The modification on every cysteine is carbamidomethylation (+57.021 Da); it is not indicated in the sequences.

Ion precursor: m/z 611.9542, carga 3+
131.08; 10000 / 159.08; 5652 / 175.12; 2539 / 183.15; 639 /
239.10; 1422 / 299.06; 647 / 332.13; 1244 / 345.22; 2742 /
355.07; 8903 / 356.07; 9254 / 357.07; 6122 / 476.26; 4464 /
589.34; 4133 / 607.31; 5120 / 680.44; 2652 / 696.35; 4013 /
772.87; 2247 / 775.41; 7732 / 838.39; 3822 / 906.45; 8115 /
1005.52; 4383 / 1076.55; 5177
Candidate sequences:
1. SAMEAMHAVMGELMGLR - secure, 99%
Modifications: none
Calculated monoisotopic mass: 1832.8406 Da
Error: +0.1 ppm
Explained intensity: 67%
Cleavages seen: 11 of 16
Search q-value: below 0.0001
Stretches of unproven order: S1-A2, E4-M6, G11-E12, G15-L16
Fragment matches: 131.08 = a2, 906.45 = y8, 775.41 = y7, 159.08 = b2, 1076.55 = y10, 607.31 = y11^2, 476.26 = y4, 1005.52 = y9, 589.34 = y5, 838.39 = y15^2, 345.22 = y3, 175.12 = y1, 772.87 = y14^2, 332.13 = internal AME

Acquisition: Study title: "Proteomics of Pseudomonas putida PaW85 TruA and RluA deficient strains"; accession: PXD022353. The sample was taken from Pseudomonas putida KT2440. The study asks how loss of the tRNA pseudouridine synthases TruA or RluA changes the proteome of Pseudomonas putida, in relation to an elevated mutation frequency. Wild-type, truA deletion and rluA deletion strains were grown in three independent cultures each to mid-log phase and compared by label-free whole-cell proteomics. Sample conditions: strain: PaW85 (KT2440 isogenic); material: whole cells; genotype: truA deletion; medium: M9 glucose + casamino acids; time: mid-log phase. Protein digestion was performed with trypsin. The instrument in this experiment was LTQ Orbitrap XL.